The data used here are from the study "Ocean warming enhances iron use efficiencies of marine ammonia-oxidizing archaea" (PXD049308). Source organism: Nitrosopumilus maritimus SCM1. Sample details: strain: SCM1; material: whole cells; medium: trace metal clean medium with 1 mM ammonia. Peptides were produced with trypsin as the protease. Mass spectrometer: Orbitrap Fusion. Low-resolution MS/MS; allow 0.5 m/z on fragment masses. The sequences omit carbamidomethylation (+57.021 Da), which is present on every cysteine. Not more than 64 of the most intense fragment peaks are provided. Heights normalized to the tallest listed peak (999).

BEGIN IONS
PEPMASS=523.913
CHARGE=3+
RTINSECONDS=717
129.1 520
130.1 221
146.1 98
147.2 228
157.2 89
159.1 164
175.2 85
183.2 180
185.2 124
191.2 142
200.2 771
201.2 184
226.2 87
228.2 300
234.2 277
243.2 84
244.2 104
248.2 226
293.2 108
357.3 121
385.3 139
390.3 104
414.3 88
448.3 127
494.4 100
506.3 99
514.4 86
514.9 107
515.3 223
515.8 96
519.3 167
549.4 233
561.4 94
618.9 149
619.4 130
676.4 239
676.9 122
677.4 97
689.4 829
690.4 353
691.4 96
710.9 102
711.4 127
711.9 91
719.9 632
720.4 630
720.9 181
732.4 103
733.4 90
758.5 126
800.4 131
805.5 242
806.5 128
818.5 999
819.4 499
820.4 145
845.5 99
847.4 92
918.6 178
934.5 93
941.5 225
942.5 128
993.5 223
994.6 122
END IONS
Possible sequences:
* MSDDKGNSWTTISK (secure, 99%)
Elemental formula: C65H104N18O25S; Theoretical neutral mass: 1568.7141 Da; Explained intensity: 24%; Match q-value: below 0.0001; Source protein: Glycosyl hydrolase BNR repeat-containing protein (Nmar_1660, A9A1P1); Residues: 116-129; Observed mass: 1568.717 Da
Peak annotations:
  147.2 y1 +K
  234.2 y2 +S
  448.3 y4 +TI
  549.4 y5 +T
  993.5 y9
  561.4 y10++ +K
  618.9 y11++ +D
  676.4 y12++ +D
  719.9 y13++ +S
  129.1 y1-H2O
  191.2 a2
  159.1 Imm-W
  994.6 y9 isotope